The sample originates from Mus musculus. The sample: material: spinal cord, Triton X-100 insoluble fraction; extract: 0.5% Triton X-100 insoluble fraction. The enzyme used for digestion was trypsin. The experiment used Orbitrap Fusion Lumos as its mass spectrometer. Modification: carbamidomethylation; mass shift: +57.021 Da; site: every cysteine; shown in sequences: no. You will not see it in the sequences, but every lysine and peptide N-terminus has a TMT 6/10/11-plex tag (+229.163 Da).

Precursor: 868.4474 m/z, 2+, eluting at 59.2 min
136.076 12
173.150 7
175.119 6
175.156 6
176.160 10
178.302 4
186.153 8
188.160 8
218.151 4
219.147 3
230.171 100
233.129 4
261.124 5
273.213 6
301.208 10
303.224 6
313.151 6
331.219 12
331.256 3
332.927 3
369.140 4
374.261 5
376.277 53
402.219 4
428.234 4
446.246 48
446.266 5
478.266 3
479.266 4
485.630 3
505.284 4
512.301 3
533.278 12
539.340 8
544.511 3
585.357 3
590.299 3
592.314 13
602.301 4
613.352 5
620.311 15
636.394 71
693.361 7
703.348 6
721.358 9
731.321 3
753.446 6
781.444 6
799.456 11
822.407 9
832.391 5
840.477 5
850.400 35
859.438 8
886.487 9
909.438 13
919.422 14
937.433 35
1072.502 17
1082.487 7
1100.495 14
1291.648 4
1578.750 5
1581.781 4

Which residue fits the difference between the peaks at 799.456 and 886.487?
Gap: 87.031 | Match: serine (S) | Residue mass: 87.032

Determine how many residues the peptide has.
Residues: 11.

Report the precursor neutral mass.
The expression (m/z − 1.00728) × 2 evaluates to 1734.880 Da.

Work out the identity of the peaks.
376.277 y1+ | 539.340 y2+ | 636.394 y3+ | 799.456 y4+ | 886.487 y5+ | 331.219 b1+ | 446.246 b2+ | 533.278 b3+ | 620.311 b4+ | 721.358 b5+ | 850.400 b6+ | 937.433 b7+ | 1100.495 b8+ | 781.444 y4-H2O+ | 428.234 b2-H2O+ | 832.391 b6-H2O+ | 919.422 b7-H2O+ | 1082.487 b8-H2O+ | 303.224 a1+ | 505.284 a3+ | 592.314 a4+ | 693.361 a5+ | 822.407 a6+ | 909.438 a7+ | 1072.502 a8+ | 859.438 p-H2O++ | 233.129 int YP-CO | 261.124 int YP | 136.076 imm. Y | 230.171 intact tag

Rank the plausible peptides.
TDSSTESYPYK
Probability: 99%

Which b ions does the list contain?
b1, b2, b3, b4, b5, b6, b7 and b8.